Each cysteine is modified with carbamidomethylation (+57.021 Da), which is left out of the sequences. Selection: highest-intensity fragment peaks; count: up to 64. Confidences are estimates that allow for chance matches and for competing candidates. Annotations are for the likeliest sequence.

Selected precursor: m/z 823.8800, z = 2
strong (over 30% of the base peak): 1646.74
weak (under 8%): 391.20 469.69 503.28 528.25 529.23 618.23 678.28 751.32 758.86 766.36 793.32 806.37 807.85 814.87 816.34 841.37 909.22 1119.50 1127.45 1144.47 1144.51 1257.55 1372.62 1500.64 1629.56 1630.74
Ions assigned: 1646.74 [precursor], 1257.55 [b11], 1144.47 [b10], 766.36 [y13++], 528.25 [b4], 503.28 [y4], 1500.64 [b13], 806.37 [y7], 1119.50 [y10], 841.37 [b7], 1127.45 [b10-NH3], 814.87 [precursor-H2O++]
Plausible peptides: {"DQQRPSEMGDINEK": "fairly confident"}
Formula: C65H107N21O27S
Error: +5.4 ppm
Matched intensity: 84%
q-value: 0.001

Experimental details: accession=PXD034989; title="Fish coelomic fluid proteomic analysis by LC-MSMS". Proteins were subjected to digestion with trypsin. Instrument for these spectra: timsTOF Pro.